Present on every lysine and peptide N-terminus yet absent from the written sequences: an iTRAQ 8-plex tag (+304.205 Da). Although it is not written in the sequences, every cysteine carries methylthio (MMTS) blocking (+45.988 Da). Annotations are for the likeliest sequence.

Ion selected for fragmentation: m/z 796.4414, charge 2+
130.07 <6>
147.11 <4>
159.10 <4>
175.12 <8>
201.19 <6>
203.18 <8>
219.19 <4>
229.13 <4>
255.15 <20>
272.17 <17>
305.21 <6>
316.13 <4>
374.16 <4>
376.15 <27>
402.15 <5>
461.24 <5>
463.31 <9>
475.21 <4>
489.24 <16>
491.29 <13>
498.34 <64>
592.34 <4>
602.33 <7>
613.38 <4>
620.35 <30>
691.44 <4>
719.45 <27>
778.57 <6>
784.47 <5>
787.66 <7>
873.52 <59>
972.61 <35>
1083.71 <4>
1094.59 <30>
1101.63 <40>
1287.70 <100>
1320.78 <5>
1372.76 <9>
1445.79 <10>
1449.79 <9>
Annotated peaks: 175.12 (y1), 272.17 (y2), 498.34 (y4), 613.38 (y5), 873.52 (y7), 972.61 (y8), 1101.63 (y9), 491.29 (b1), 620.35 (b2), 719.45 (b3), 1094.59 (b6), 1320.78 (b8), 255.15 (y2-NH3), 1083.71 (y9-H2O), 602.33 (b2-H2O), 463.31 (a1), 592.34 (a2), 691.44 (a3), 787.66 (prec-H2O²⁺), 159.10 (immonium W)
Call: WEVPYDLLPR (prob. 99%)
PTMs: only the fixed ones; Elemental formula: C69[13C]7H114N17[15N]O19; Matched intensity: 62%; Cleavages seen: 7 of 9

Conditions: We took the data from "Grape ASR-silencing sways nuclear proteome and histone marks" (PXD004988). The origin of the sample is Vitis vinifera. The sample: strain: 41B embryogenic cell line; material: nuclei of embryogenic suspension cells; medium: half-strength MS medium with glycerol, maltose and naphthoxyacetic acid; extract: NaCl fraction (nucleosolic proteins); itraq mix: wild type (4 channels) and VvMSA-RNAi (4 channels). Digestion protease: trypsin. These spectra were measured on LTQ Orbitrap Velos. Expect fragment mass errors of up to 0.5 m/z.